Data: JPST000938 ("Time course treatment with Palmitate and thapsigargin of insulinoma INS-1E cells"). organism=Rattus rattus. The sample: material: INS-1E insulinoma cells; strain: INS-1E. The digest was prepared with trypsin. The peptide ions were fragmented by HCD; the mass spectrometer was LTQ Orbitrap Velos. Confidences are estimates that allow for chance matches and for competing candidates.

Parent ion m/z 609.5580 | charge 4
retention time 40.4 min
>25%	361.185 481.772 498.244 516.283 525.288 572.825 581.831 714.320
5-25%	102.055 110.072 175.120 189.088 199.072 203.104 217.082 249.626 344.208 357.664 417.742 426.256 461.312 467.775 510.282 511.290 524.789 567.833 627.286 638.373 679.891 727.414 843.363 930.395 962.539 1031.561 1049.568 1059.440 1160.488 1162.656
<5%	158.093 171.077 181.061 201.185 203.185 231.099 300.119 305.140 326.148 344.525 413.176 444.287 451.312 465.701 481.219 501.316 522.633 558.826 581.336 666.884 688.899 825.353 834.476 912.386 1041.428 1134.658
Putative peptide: (+304.21)-RPEFQSLLTESESEHGER
Estimated confidence: almost certain, 99%
Modifications: an iTRAQ 8-plex tag on the N-terminus; Precursor mass error: -0.1 ppm; Protein match: RCG25289 (Epm2aip1, A6I3J2); Protein positions: 316-333; Observed mass: 2434.203 Da
Peak assignments:
- E immonium, 102.06
- H immonium, 110.07
- y1-NH3+, 158.09
- y1+, 175.12
- internal ES-CO, 189.09
- internal ES-H2O, 199.07
- internal TE-CO, 203.10
- internal ES, 217.08
- internal TE, 231.10
- y4++, 249.63
- y5-H2O++, 305.14
- b3++, 344.21
- y6++, 357.66
- y3+, 361.19
- y7-H2O++, 413.18
- b4++, 417.74
- b1+, 461.31
- y8++, 465.70
- y4-NH3+, 481.22
- b5++, 481.77
- y4+, 498.24
- b6-H2O++, 516.28
- b6++, 525.29
- b7-H2O++, 572.83
- b7++, 581.83
- y5+, 627.29
- b8++, 638.37
- b9-H2O++, 679.89
- b9++, 688.90
- y6+, 714.32
- y7-H2O+, 825.35
- b4+, 834.48
- y7+, 843.36
- y8-H2O+, 912.39
- y8+, 930.40
- b5+, 962.54
- b6-H2O+, 1031.56
- y9-H2O+, 1041.43
- b6+, 1049.57
- y9+, 1059.44
- a7+, 1134.66
- y10+, 1160.49
- b7+, 1162.66